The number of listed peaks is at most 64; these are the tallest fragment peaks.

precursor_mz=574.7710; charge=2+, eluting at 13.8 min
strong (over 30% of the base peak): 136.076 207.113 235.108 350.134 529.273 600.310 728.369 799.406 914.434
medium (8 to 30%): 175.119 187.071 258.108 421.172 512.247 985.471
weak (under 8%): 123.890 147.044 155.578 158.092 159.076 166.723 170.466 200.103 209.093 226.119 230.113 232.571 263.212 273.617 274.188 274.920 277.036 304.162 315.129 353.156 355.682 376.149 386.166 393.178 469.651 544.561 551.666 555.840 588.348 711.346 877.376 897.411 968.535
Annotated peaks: y1 +R at 175.119; y2 +E at 304.162; y4 +PQ at 529.273; y5 +A at 600.310; y6 +Q at 728.369; y7 +A at 799.406; y8 +D at 914.434; y9 +A at 985.471; b2 +YA at 235.108; b3 +D at 350.134; b4 +A at 421.172; y1-NH3 at 158.092; y4-NH3 at 512.247; y6-NH3 at 711.346; y6-H2O++ at 355.682; y8-NH3 at 897.411; a2 at 207.113; a4 at 393.178; int(AD-CO) at 159.076; int(AD) at 187.071; int(AQ) at 200.103; int(PQ) at 226.119; int(QE-CO) at 230.113; int(QE) at 258.108; int(DAQ) at 315.129; int(ADAQ) at 386.166; Imm-Y at 136.076
Proposed peptide: YADAQAPQER (prob. 0.99)
PTMs: none | Explained intensity: 92% | Protein match: Pyridoxine 5'-phosphate synthase (pdxJ, A0A2K8UDV5) | Protein positions: 164-173 | Taxon: Candidatus Thiodictyon

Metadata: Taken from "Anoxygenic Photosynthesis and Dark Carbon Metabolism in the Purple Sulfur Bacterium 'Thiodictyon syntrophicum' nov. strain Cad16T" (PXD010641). The sample material stems from Candidatus Thiodictyon syntrophicum str. Cad16. Purple sulfur bacterium str. Cad16T cultures were incubated in dialysis bags in the Lake Cadagno chemocline for three months. Samples were taken during day (light) and night (dark) to compare the proteome by label-free quantitative proteomics. Recorded for this sample: strain: Cad16T; genome: GCA_002813775.1; material: cells from in situ dialysis bag culture; medium: autotrophic Pfennig's medium II; setting: Lake Cadagno chemocline, in situ. Peptides were produced with trypsin as the protease. How were the spectra acquired? On Q Exactive, using HCD.